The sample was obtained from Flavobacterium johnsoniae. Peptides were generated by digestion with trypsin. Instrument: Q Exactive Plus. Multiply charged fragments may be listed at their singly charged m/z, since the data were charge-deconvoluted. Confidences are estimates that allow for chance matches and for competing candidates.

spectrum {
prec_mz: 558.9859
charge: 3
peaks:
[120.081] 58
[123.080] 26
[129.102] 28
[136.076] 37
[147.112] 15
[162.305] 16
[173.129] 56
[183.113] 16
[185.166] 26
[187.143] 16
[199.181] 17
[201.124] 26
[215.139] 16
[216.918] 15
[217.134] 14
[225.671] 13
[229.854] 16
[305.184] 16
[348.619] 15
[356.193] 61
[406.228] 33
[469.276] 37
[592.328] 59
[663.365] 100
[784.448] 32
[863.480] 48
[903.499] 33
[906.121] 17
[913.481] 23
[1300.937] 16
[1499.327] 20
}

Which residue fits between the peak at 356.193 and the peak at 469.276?
Measured gap 113.083 versus residue mass 113.084: a match to leucine or isoleucine (L/I).

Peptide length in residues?
It contains 16 residues.

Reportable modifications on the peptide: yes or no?
None.

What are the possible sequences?
INQIPFVTVASVTTGK
Conf.: very high

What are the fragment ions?
147.11 (y1), 305.18 (y3), 406.23 (y4), 592.33 (y6), 663.37 (y7), 863.48 (y9), 356.19 (b3), 469.28 (b4), 129.10 (y1-18), 173.13 (VT-28 internal), 183.11 (VT-18 internal), 201.12 (VT internal), 120.08 (imm. F)

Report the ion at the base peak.
m/z 663.365, ion y7, the last 7 residues (ASVTTGK), charge 1+.

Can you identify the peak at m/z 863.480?
Ion: y9. m/z: 863.480. Corresponds to the last 9 residues (TVASVTTGK), charge 1+.

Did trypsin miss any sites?
No, none.

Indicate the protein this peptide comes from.
Transcriptional regulator (BKM63_18305, A0A1B2U4Y1), residues 89 to 104.